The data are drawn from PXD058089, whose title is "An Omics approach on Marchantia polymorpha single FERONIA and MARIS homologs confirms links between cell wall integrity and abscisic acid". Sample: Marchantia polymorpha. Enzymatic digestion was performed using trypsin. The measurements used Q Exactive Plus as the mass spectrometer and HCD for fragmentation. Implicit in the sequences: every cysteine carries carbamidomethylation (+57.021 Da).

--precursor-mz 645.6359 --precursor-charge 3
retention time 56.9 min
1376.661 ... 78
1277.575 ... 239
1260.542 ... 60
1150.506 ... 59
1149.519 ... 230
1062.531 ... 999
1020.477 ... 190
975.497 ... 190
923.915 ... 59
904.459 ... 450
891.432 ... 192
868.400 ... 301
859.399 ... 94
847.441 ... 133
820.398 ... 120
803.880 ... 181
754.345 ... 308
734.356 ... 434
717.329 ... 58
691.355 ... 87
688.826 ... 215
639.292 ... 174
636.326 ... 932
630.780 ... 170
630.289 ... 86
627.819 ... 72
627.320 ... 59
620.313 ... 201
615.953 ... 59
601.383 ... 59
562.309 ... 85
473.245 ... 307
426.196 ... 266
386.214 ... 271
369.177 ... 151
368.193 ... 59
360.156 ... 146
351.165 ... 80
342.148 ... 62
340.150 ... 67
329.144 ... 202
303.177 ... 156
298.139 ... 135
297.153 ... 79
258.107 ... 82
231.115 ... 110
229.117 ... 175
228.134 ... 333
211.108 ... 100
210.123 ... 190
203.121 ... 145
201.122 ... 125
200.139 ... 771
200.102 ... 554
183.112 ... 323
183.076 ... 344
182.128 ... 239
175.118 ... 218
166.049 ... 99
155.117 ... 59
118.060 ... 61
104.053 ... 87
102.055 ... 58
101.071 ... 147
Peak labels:
175.118,y1
562.309,y4
691.355,y5
820.398,y6
891.432,y7
1020.477,y8
1149.519,y9
1277.575,y10
639.292,y10^2
688.826,y11^2
754.345,y12^2
803.880,y13^2
868.400,y14^2
200.102,b2
329.144,b3
1260.542,y10-17
630.289,y10-18^2
630.780,y10-17^2
859.399,y14-18^2
923.915,y15-17^2
183.076,b2-17
342.148,EVM-18 internal
360.156,EVM internal
101.071,imm Q
102.055,imm E
104.053,imm M
Putative peptide: AQEVMVQEEAEEMQKR (99%)
Modified residues: none; Chemical formula: C78H131N23O30S2; Mass error: -0.8 ppm; Matched intensity: 36%; Bond coverage: 12 of 15; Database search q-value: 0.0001; Measured neutral mass: 1933.886 Da
Apparently also in the isolation window: QVSAGLNFSPNR [z=2] - b2 228.134, y3 386.214, y4 473.245, y5 620.313, y6 734.356, y7 847.441, y8 904.459, y9 975.497, y10 1062.531